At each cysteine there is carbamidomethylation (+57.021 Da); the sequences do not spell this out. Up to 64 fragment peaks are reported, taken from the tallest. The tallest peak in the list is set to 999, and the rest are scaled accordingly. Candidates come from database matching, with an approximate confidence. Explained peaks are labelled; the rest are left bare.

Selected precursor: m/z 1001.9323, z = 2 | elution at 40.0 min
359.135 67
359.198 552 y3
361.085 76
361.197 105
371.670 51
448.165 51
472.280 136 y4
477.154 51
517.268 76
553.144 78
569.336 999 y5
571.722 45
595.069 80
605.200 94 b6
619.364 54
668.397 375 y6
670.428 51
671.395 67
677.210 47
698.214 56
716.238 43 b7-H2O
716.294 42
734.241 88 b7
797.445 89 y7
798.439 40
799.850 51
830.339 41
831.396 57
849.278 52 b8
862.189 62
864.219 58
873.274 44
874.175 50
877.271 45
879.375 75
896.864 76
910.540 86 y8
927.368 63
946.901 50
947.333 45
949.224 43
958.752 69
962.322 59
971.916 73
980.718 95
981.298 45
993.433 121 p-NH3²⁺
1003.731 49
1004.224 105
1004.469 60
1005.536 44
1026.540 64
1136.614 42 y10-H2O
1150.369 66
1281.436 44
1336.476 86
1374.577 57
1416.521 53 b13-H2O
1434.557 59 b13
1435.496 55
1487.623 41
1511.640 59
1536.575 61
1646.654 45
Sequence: GDSESEEDEDLEVPIPSR - 99%
Modifications: none | Elemental formula: C81H127N21O38 | Calculated monoisotopic mass: 2001.8651 Da | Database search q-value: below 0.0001 | Precursor neutral mass: 2001.850 Da | Stretches of unproven order: G1-E6, E9-D10, P16-R18

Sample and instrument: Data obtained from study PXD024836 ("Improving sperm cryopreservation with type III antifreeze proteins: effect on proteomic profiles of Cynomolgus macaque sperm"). The sample: organism: Macaca fascicularis; material: sperm. Enzyme: trypsin. Note that the instrument was timsTOF Pro.